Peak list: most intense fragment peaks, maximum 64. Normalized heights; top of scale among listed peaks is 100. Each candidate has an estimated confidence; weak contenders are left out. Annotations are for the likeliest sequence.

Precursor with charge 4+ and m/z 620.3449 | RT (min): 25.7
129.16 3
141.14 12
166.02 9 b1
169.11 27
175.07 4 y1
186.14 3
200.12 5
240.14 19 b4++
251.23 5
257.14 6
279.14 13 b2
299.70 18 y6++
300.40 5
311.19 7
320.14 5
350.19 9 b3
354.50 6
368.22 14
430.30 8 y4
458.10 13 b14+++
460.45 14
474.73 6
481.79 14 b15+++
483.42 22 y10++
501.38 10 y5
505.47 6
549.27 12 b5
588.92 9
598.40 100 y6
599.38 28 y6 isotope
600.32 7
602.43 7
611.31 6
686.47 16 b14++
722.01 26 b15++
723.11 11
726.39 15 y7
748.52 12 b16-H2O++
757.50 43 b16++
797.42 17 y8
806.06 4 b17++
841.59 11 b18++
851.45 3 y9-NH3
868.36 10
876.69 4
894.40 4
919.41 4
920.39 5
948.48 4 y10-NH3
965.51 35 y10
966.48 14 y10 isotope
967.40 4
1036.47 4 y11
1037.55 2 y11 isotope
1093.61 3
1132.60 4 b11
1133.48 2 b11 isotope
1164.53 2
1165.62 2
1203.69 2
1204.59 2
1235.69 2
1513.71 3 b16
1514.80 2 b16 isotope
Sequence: (+27.99)-HLAKAPAKESAPAAAAPAAQPALAAR
Match confidence: probable
Modifications: formylation on the N-terminus
Elemental formula: C109H180N34O32
Theoretical neutral mass: 2477.3503 Da
Cleavages seen: 16 of 25
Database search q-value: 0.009
Observed mass: 2477.350 Da
Order taken from the database: P6-A11, P12-A14, L23-A25

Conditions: The proteins were cleaved with trypsin. Fragmentation by HCD; spectra measured on Orbitrap Fusion. Expect fragment mass errors of up to 0.5 m/z.